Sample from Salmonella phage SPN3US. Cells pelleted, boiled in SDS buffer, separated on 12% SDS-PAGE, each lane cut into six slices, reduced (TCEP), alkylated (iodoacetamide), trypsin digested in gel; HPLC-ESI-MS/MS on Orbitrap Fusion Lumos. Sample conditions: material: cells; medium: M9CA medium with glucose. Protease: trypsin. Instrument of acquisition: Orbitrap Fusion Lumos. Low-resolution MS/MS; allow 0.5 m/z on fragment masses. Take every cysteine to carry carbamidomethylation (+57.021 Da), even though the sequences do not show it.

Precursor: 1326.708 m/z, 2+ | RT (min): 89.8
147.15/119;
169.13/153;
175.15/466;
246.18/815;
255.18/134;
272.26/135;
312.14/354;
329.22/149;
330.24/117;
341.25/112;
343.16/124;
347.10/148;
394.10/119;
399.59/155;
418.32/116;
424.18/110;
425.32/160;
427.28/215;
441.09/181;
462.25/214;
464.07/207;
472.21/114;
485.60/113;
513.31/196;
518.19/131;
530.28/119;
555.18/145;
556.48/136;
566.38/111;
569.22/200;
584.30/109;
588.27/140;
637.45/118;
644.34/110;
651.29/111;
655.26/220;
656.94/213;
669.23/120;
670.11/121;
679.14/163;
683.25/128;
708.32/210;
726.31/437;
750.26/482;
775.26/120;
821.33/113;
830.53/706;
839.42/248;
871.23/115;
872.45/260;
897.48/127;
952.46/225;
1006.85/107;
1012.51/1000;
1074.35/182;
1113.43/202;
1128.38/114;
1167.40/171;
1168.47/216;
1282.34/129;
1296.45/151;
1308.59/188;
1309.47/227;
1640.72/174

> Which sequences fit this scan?
ALLEISNRDPQQLAASDLGFALGPR
Certainty: 99%
Alternative assignments: -

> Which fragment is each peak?
| m/z | ion |
|---|---|
| 175.15 | y1 |
| 272.26 | y2 |
| 329.22 | y3 |
| 513.31 | y5 |
| 830.53 | y8 |
| 644.34 | y13^2+ |
| 708.32 | y14^2+ |
| 427.28 | b4 |
| 897.48 | b8 |
| 1012.51 | b9 |
| 255.18 | y2-17 |
| 312.14 | y3-17 |
| 424.18 | y4-18 |
| 425.32 | y4-17 |